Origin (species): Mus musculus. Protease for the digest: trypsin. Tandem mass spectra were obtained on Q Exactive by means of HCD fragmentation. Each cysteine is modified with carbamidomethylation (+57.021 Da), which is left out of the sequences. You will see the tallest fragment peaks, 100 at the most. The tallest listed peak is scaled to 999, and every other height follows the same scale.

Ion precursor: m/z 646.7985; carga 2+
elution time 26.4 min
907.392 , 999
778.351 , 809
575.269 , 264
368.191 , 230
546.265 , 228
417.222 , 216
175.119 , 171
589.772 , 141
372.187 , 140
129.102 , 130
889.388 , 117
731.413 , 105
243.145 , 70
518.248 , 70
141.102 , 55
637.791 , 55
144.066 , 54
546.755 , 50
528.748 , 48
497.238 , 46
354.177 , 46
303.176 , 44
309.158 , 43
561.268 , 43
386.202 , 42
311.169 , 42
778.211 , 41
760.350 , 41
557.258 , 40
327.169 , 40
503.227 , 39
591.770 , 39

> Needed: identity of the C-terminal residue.
Arginine, symbol R.

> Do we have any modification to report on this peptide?
Yes. Modification entry: acetylation on the N-terminus and a diglycine remnant of ubiquitin on K2.

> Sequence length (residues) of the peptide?
It has 9 residues.

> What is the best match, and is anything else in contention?
[Acetyl]-TK[GG]EMTENQR
Reliability: 99%

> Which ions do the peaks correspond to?
144.07 b1+
175.12 y1+
303.18 y2+
354.18 int(K[GG]E-H2O)
368.19 b2-H2O+
372.19 int(K[GG]E)
386.20 b2+
417.22 y3+
497.24 b3-H2O+
503.23 int(K[GG]EM)
546.27 y4+
575.27 y8++
637.79 prec-H2O++
760.35 y6-H2O+
778.35 y6+
889.39 y7-H2O+
907.39 y7+

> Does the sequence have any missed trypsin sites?
The peptide contains none.

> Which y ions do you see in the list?
y1, y2, y3, y4, y6, y7 and y8.

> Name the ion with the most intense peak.
Peak at m/z 907.392, assigned y7+: the last 7 residues (EMTENQR), charge 1+.

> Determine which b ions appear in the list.
b1 and b2.